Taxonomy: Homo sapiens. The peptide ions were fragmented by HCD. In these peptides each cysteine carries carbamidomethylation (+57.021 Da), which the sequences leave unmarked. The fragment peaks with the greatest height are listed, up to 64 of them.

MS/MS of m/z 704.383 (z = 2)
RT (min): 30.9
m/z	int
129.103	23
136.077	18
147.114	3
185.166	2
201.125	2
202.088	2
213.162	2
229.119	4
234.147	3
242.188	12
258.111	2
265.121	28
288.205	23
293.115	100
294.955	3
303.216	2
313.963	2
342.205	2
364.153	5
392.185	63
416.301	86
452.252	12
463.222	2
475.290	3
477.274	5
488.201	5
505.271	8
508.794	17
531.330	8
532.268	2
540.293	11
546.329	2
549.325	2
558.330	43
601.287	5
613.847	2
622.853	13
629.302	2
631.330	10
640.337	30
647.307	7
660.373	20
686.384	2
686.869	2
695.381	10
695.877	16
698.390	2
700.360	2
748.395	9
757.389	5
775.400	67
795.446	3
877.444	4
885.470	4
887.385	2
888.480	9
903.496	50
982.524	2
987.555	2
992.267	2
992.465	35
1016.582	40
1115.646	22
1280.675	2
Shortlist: {"YEVLKDEDLRK": 0.99}
Mods: none | Molecular formula: C62H102N16O21 | Calculated monoisotopic mass: 1406.7405 Da | Matched intensity: 85% | Cleavages seen: 10 of 10 | Species: Homo sapiens | Neutral mass: 1406.751 Da | Stretches of unproven order: none
Ion assignments:
ion	m/z
y1-H2O	129.10
imm(Y)	136.08
y1	147.11
internal-VL-CO	185.17
internal-EV-CO	201.13
internal-VL	213.16
internal-EV	229.12
internal-LK	242.19
a2	265.12
b2	293.12
y2	303.22
internal-EVL	342.21
b3	392.19
y3	416.30
y7 2+	452.25
a4	477.27
internal-KDED	488.20
b4	505.27
y8 2+	508.79
y4	531.33
y9-H2O 2+	549.33
y9 2+	558.33
y10-H2O 2+	613.85
y10 2+	622.85
b10 2+	631.33
y5	660.37
p-H2O 2+	695.38
p-H2O 2+ isotope	695.88
b6	748.40
y6-H2O	757.39
y6	775.40
b7	877.44
y7	903.50
b8	992.47
y8	1016.58
y9	1115.65